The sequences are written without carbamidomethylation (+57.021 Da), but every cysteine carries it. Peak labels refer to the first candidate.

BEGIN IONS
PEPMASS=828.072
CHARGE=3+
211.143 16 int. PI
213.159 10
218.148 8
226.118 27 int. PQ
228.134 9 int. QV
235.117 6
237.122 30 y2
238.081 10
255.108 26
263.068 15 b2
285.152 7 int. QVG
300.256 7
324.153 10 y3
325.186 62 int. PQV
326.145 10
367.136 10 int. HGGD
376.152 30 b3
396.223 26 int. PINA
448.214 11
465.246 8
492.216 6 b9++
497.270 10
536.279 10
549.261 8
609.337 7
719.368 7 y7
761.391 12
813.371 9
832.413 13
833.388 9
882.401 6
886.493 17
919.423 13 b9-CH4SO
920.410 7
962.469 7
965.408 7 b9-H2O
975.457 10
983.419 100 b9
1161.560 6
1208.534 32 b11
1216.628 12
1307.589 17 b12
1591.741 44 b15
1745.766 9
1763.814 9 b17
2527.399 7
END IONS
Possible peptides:
- M(+15.99)DIIQHGGDPQVGNLATPINASAF (probable)
Modified residues: oxidation on M1
Molecular formula: C107H168N30O36S
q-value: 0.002
Protein match: Photosystem I reaction center subunit XI (psaL, Q54753)
Protein positions: 1-24
Peptide ends: one end was not made by the enzyme
Order taken from the database: M1-D2, I4-D9, P10-Q11, G13-L15, A16-T17, P18-A21, A23-F24

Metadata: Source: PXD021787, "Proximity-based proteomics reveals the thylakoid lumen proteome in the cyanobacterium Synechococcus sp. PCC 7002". Species in the dataset: Synechococcus sp. and Picosynechococcus sp. PCC 7002. The proteins were cleaved with trypsin. The measurements were made on Q Exactive HF-X. Note that fragments of known charge are reported as if singly charged.